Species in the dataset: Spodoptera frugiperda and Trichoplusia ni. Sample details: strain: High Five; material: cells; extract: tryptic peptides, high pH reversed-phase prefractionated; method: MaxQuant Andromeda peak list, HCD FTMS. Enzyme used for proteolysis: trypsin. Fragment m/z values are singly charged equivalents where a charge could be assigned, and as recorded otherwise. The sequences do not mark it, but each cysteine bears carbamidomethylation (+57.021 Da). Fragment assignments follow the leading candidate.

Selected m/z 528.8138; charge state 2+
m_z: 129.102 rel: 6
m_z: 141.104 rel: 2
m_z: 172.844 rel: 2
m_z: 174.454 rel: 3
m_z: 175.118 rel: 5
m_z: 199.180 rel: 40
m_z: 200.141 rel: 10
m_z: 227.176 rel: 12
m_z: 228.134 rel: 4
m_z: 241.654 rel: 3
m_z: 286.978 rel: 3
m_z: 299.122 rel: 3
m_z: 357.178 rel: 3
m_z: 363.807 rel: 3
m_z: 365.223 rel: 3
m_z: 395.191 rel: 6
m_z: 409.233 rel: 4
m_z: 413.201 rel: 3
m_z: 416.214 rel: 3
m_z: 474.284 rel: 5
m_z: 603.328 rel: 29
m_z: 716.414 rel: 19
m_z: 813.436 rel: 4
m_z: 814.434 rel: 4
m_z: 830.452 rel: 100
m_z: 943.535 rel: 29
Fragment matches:
175.118 → y1
199.180 → a2
200.141 → internal-LN-CO
227.176 → b2
228.134 → internal-LN
357.178 → internal-NIE
474.284 → y3
603.328 → y4
716.414 → y5
813.436 → y6-NH3
814.434 → y6-NH3 M+1
830.452 → y6
943.535 → y7
Potential peptides:
1) ILNIELWR, 0.99
Formula: C50H81N13O12
Monoisotopic mass: 1055.6128 Da
Error: +0.3 ppm
Bonds covered: 6 of 7
Neutral mass: 1055.613 Da
Residues whose order the peaks leave open: L6-W7